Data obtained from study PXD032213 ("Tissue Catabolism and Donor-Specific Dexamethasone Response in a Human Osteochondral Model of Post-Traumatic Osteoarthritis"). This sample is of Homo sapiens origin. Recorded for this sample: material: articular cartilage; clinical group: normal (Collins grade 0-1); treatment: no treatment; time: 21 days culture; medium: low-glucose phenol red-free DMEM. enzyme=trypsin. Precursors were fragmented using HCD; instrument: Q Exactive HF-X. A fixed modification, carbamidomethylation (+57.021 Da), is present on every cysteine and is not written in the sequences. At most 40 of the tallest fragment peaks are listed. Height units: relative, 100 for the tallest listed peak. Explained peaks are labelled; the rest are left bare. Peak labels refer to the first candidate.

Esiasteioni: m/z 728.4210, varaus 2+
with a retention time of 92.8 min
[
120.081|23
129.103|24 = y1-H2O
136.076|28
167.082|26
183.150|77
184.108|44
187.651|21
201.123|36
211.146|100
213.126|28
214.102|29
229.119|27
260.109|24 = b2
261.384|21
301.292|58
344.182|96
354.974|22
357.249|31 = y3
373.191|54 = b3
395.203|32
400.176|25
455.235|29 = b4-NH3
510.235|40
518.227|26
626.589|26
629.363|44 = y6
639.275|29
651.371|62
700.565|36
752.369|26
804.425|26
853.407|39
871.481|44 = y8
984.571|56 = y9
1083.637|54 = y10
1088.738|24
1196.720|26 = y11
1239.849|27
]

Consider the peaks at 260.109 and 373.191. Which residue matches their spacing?
The residue matching the gap of 113.082 is leucine or isoleucine (L/I), residue mass 113.084.

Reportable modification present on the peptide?
No, none to report.

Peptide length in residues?
13 amino acid residues.

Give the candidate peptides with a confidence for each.
* QMIVIELGTNPLK (0.99)

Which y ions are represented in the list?
y3, y6, y8, y9, y10 and y11.

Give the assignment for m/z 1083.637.
Ion y10 is the peak at m/z 1083.637: the last 10 residues (VIELGTNPLK), charge 1+.